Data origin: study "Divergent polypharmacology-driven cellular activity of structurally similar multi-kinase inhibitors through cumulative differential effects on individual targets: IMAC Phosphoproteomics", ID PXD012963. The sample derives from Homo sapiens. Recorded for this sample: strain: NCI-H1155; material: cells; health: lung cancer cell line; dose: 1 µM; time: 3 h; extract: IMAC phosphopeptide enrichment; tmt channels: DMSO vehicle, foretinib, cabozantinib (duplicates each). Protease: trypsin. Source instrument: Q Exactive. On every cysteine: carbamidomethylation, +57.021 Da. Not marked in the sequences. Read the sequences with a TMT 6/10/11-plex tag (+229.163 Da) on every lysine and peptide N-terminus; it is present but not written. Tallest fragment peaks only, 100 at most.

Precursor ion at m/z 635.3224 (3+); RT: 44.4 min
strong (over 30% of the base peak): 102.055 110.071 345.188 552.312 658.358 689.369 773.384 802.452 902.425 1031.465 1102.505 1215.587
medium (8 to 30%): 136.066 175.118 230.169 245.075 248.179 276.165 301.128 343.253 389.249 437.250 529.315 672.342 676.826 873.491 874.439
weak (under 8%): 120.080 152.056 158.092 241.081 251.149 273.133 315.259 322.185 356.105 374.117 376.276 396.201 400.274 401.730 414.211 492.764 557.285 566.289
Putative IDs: {"LGEEDEEALHYLTR": "confident, 99%"}
PTMs: only the fixed ones; Elemental formula: C80[13C]4H131N20[15N]O29; Error: -3.8 ppm; Bonds covered: 13 of 13; Organism: Homo sapiens; Observed mass: 1902.945 Da; Termini: one end was not made by the enzyme; Order not fixed by the main ion series: none
Peak assignments: 102.055 Imm-E, 110.071 Imm-H, 158.092 y_1-NH3, 175.118 y_1, 230.169 intact tag, 245.075 internal ED, 251.149 internal LH, 273.133 internal HY-CO, 276.165 y_2, 301.128 internal HY, 315.259 a_1, 322.185 internal ALH, 343.253 b_1, 345.188 y_5^2, 356.105 internal EED-H2O, 374.117 internal EED, 389.249 y_3, 400.274 b_2, 401.730 y_6^2, 414.211 internal LHY, 437.250 y_7^2, 492.764 y_8-H2O^2, 529.315 b_3, 552.312 y_4, 557.285 y_9-H2O^2, 566.289 y_9^2, 658.358 b_4, 672.342 y_5-NH3, 676.826 b_10^2, 689.369 y_5, 773.384 b_5, 802.452 y_6, 873.491 y_7, 902.425 b_6, 1031.465 b_7, 1102.505 b_8, 1215.587 b_9